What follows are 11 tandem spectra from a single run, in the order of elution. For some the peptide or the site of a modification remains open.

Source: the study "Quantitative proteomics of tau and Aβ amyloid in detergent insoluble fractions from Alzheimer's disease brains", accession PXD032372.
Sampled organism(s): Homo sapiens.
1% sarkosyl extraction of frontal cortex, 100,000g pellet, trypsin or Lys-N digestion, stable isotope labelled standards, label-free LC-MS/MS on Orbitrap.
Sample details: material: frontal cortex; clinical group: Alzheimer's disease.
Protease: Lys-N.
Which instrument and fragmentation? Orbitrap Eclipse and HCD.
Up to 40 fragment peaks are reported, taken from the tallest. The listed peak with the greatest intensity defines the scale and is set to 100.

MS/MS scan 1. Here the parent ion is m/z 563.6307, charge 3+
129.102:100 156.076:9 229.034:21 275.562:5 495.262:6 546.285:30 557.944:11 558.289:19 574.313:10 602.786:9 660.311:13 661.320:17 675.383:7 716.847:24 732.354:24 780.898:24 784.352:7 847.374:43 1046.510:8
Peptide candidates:
- KKLDSAAKDADERIE, probability 0.99
PTMs: none
Formula: C70H121N21O27
Measured neutral mass: 1687.870 Da
Interpreted peaks: 129.102 [b2++] | 546.285 [y4] | 602.786 [y11++] | 660.311 [y12++] | 661.320 [y5] | 716.847 [y13++] | 732.354 [y6] | 780.898 [y14++] | 847.374 [y7] | 1046.510 [y9]

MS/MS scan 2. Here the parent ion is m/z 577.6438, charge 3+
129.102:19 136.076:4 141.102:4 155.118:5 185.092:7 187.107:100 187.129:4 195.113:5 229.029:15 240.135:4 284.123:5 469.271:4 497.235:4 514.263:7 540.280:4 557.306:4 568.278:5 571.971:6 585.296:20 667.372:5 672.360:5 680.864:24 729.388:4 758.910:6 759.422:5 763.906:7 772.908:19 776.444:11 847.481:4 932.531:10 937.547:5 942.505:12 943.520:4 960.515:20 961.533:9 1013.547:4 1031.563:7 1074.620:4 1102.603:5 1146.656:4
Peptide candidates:
- KENAAAPSPVRAPAPSPA, probability 0.90
PTMs: none
Formula: C75H123N23O24
Measured neutral mass: 1729.910 Da
Interpreted peaks: 185.092 [internal PS] | 187.107 [y2] | 240.135 [b2-H2O] | 497.235 [b5-NH3] | 514.263 [b5] | 568.278 [b6-NH3] | 571.971 [precursor-NH3+++] | 585.296 [b6] | 672.360 [b14-NH3++] | 680.864 [b14++] | 729.388 [b15++] | 763.906 [b16-H2O++] | 772.908 [b16++] | 847.481 [y9-H2O] | 1031.563 [y11-H2O]

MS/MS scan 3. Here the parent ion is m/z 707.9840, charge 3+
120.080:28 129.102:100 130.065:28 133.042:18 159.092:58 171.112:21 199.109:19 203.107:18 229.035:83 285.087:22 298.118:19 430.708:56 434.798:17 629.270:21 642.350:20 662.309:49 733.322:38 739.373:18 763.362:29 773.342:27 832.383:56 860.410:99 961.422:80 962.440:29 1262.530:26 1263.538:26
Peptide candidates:
- KVEDTC[Carbamidomethyl]VEWDPTGGKGQES, probability 0.90
PTMs: carbamidomethylation on C6
Formula: C88H136N24O35S
Measured neutral mass: 2120.930 Da
Interpreted peaks: 133.042 [imm C(cam)] | 159.092 [imm W] | 171.112 [internal PT-CO] | 199.109 [internal PT] | 430.708 [y9++] | 662.309 [y7] | 733.322 [b6] | 763.362 [y8] | 832.383 [b7] | 860.410 [y9] | 961.422 [b8] | 1262.530 [b10] | 1263.538 [b10 13C]

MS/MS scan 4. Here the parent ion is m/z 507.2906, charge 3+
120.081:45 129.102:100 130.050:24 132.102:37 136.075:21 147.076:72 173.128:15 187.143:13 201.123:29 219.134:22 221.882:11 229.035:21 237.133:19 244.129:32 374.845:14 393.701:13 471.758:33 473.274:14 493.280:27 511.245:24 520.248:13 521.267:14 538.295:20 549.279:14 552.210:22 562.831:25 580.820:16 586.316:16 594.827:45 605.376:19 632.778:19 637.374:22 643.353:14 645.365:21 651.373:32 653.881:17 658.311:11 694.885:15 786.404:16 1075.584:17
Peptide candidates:
- KDVSRM[Oxidation]RSVLISL, probability 0.90
PTMs: oxidation on M6
Formula: C64H118N20O20S
Measured neutral mass: 1518.850 Da
Interpreted peaks: 132.102 [y1] | 201.123 [y2-H2O] | 219.134 [y2] | 244.129 [b2] | 538.295 [b9++] | 580.820 [y10-NH3++] | 586.316 [b10-NH3++] | 594.827 [b10++] | 651.373 [b11++] | 694.885 [b12++]

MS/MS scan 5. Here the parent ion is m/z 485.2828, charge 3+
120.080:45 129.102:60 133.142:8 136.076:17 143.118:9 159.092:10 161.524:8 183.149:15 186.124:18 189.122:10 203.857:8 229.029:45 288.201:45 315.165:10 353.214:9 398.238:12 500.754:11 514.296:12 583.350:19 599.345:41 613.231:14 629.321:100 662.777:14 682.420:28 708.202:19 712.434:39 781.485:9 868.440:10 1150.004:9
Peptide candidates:
- KQITQLLPEDLR, probability 0.90
PTMs: none
Formula: C64H112N18O20
Measured neutral mass: 1452.827 Da
Interpreted peaks: 120.080 [b2-H2O++] | 288.201 [y2] | 315.165 [y5++] | 353.214 [b3-NH3] | 599.345 [b5] | 629.321 [y5] | 712.434 [b6]

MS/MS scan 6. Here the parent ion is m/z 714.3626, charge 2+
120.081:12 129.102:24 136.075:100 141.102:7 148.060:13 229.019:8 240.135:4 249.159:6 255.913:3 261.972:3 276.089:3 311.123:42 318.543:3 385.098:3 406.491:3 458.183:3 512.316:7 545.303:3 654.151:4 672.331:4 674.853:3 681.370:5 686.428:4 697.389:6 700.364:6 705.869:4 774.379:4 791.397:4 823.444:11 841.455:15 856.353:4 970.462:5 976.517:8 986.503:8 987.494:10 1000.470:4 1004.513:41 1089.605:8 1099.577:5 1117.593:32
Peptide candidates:
- KGVNIGGAGSYIYE, probability 0.90
PTMs: none
Formula: C64H98N16O21
Measured neutral mass: 1426.711 Da
Interpreted peaks: 136.075 [imm Y] | 148.060 [y1] | 311.123 [y2] | 512.316 [b5] | 697.389 [b8] | 823.444 [b10-H2O] | 841.455 [b10] | 976.517 [a11] | 986.503 [b11-H2O] | 987.494 [b11-NH3] | 1004.513 [b11] | 1089.605 [a12] | 1099.577 [b12-H2O] | 1117.593 [b12]

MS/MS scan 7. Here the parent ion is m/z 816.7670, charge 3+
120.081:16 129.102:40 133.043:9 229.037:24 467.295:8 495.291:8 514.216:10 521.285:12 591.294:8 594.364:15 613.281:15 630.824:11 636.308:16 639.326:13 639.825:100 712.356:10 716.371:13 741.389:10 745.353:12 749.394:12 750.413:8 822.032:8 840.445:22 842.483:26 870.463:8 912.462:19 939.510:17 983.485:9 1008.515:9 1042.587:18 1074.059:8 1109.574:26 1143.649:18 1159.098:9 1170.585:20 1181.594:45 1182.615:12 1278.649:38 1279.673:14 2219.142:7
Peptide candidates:
- KDDSWLKGEFVTTVQQRGAAVI, probability 0.90
PTMs: none
Formula: C109H174N30O34
Measured neutral mass: 2447.279 Da
Interpreted peaks: 120.081 [imm F] | 745.353 [b6] | 842.483 [y8] | 912.462 [b8-H2O] | 1042.587 [y10] | 1074.059 [b19++] | 1109.574 [b20++] | 1143.649 [y11] | 1159.098 [b21++]
Apparently also in the isolation window: KVPADTEVVC[Carbamidomethyl]APPTAYIDFARQ [z=3] - 521.285 [y4] | 636.308 [y5] | 749.394 [y6] | 840.445 [b8] | 939.510 [b9] | 1170.585 [b11] | 1181.594 [y10] | 1278.649 [y11]

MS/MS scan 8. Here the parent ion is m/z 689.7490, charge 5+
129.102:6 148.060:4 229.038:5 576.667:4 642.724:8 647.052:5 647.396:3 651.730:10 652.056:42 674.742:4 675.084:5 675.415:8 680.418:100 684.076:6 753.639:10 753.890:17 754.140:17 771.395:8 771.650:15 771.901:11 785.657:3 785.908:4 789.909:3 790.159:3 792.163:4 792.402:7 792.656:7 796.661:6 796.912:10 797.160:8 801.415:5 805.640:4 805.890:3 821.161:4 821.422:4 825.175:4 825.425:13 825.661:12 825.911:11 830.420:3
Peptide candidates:
- KHSEPSRFRALYEQEIRDLRLAAEDATNE, probability 0.60
Measured neutral mass: 3443.709 Da
Interpreted peaks: 148.060 [y1] | 792.402 [b13-H2O++] | 801.415 [b13++]

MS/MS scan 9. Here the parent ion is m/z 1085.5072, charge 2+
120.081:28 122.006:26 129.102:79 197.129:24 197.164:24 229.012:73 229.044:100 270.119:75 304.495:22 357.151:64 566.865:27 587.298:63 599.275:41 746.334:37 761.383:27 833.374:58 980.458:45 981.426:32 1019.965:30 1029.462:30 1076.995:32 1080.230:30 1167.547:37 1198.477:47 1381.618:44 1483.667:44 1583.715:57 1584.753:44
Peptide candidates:
- KSEEITTGSAWFSFLESHN, probability 0.90
PTMs: none
Formula: C97H140N24O33
Measured neutral mass: 2169.000 Da
Interpreted peaks: 120.081 [imm F] | 270.119 [y2] | 357.151 [y3] | 587.298 [b5] | 599.275 [y5] | 746.334 [y6] | 833.374 [y7] | 980.458 [y8] | 1076.995 [precursor-NH3++] | 1381.618 [y12] | 1583.715 [y14]

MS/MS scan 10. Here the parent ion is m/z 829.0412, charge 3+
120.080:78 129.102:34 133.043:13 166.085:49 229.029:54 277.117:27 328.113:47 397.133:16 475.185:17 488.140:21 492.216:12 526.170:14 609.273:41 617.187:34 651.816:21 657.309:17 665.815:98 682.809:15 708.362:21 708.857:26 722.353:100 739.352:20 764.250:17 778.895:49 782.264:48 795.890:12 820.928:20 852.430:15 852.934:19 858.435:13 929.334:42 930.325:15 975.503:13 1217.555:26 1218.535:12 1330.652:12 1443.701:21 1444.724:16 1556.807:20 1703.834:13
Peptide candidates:
- KDRTSGNVEDDLIIFPDDC[Carbamidomethyl]EF, probability 0.90
PTMs: carbamidomethylation on C19
Formula: C106H161N27O40S
Measured neutral mass: 2484.102 Da
Interpreted peaks: 120.080 [imm F] | 133.043 [imm C(cam)] | 166.085 [y1] | 277.117 [y2-H2O] | 328.113 [internal PDD] | 488.140 [internal PDDC[Carbamidomethyl]] | 609.273 [b11++] | 617.187 [internal PDDC[Carbamidomethyl]E] | 657.309 [b12-NH3++] | 665.815 [b12++] | 722.353 [b13++] | 764.250 [y6-H2O] | 778.895 [b14++] | 782.264 [y6] | 852.430 [b15++] | 852.934 [b15++ 13C] | 858.435 [b8] | 929.334 [y7] | 1217.555 [b11] | 1443.701 [b13] | 1556.807 [b14] | 1703.834 [b15]

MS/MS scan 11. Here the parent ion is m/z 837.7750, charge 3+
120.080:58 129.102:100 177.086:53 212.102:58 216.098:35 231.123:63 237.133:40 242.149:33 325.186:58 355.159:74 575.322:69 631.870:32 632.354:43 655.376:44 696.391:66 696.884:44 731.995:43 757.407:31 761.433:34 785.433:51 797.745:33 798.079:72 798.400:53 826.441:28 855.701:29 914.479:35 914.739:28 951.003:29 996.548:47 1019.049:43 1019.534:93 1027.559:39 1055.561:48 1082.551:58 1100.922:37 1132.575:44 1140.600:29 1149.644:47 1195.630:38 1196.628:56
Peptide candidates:
- KALNVEPDGTGLTC[Carbamidomethyl]SLAPNIISQL, probability 0.60
Measured neutral mass: 2510.303 Da
Interpreted peaks: 242.149 [y2-H2O] | 655.376 [b6] | 1082.551 [b11] | 1195.630 [b12] | 1196.628 [b12 13C]